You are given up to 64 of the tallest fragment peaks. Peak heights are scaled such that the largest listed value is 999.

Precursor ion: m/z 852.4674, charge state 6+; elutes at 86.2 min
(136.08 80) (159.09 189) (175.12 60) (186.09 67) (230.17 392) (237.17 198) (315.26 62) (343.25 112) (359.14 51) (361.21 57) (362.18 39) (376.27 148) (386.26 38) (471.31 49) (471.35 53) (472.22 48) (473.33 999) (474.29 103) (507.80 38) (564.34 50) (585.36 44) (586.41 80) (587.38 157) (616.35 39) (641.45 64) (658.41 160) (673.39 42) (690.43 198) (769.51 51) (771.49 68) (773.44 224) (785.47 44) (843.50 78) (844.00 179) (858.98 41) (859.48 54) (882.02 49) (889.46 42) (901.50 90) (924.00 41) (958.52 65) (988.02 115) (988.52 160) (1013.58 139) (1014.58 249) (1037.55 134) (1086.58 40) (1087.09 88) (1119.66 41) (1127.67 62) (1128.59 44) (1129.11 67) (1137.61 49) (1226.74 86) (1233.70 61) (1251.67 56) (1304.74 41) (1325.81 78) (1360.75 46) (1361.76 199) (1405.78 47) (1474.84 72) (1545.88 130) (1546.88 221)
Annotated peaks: 376.27: y1 +K(tmt) | 473.33: y2 +P | 237.17: y2++ | 586.41: y3 +L | 771.49: y5 +GQ | 1405.78: y10 | 882.02: y11++ +K(tmt) | 361.21: b1 +(tmt)-M | 474.29: b2 +L | 587.38: b3 +L | 658.41: b4 +A | 773.44: b5 +D | 901.50: b6 +Q | 958.52: b7 +G | 1086.58: b8 +Q | 858.98: b11++ +SWK(tmt) | 988.02: b13++ +EE | 1037.55: b14++ +V | 1087.09: b15++ +V | 1137.61: b16++ +T | 1251.67: b18++ +ID | 1129.11: b16-NH3++ | 186.09: int. QG | 359.14: int. PTC(cam) | 471.35: int. LK(tmt) | 472.22: int. PTC(cam)L | 616.35: int. K(tmt)EE | 641.45: int. GLLK(tmt) | 673.39: int. WK(tmt)E | 136.08: imm Y | 159.09: imm W | 230.17: tag ion | 859.48: b11++ iso1 | 988.52: b13++ iso1
Putative IDs:
#1 (tmt)-MLLADQGQSWK(tmt)EEVVTIDTWM(ox)QGLLK(tmt)PTC(cam)LYGQLPK(tmt): high, 98%
PTMs: a TMT 6/10/11-plex tag on the N-terminus, a TMT 6/10/11-plex tag on K11, oxidation on M21, a TMT 6/10/11-plex tag on K26, carbamidomethylation on C29 and a TMT 6/10/11-plex tag on K36
Explained intensity: 62%
Bonds covered: 20 of 35
Observed mass: 5108.761 Da
Stretches of unproven order: S9-K11, I17-D18, T19-L25, P27-Y31, G32-Q33

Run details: The sample was obtained from Mus musculus. Sample details: strain: C57BL/6N; sex: male and female mixed in TMT set. The protease used was trypsin. Spectra were acquired by HCD fragmentation; the instrument was Orbitrap Exploris 240.